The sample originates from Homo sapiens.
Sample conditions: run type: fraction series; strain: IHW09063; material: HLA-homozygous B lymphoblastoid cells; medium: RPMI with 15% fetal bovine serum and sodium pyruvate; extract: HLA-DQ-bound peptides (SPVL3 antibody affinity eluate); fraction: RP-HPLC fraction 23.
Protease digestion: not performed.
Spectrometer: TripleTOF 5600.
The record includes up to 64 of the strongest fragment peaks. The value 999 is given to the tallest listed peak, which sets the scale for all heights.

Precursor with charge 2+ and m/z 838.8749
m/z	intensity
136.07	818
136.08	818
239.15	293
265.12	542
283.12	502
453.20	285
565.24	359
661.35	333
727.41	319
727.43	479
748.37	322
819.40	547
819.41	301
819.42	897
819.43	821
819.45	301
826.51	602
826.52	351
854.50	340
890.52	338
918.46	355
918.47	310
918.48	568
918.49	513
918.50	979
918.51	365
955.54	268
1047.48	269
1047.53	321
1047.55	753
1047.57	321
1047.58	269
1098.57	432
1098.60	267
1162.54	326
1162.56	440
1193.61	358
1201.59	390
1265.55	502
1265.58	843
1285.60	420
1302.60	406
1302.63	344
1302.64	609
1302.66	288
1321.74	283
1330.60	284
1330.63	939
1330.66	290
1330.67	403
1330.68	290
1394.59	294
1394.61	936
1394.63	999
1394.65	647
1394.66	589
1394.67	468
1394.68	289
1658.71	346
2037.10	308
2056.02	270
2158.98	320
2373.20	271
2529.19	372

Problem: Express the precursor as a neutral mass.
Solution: That works out to 1675.735 Da: (m/z − 1.00728) × 2.

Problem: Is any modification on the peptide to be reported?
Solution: Yes, as follows: oxidation on M3.

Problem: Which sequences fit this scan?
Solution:
  RPM[+15.9949]FISAVEDCEYT: almost certain, 99%

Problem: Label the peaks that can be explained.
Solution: 136.08 (Y immonium), 265.12 (y2-H2O), 283.12 (y2), 661.35 (b5), 748.37 (b6), 819.42 (b7), 854.50 (b8-CH4SO), 918.48 (b8), 1047.53 (b9), 1098.57 (b10-CH4SO), 1162.56 (b10), 1265.58 (b11), 1330.60 (b12-CH4SO), 1394.61 (b12)

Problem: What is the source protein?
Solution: Cation-independent mannose-6-phosphate receptor (IGF2R, P11717), residues 1484 to 1497.

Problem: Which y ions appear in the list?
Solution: y2.

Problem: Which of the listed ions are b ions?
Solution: b5, b6, b7, b8, b9, b10, b11 and b12.

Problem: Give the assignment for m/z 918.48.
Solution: That's b8 at m/z 918.48, in other words the first 8 residues (RPMFISAV), charge 1+.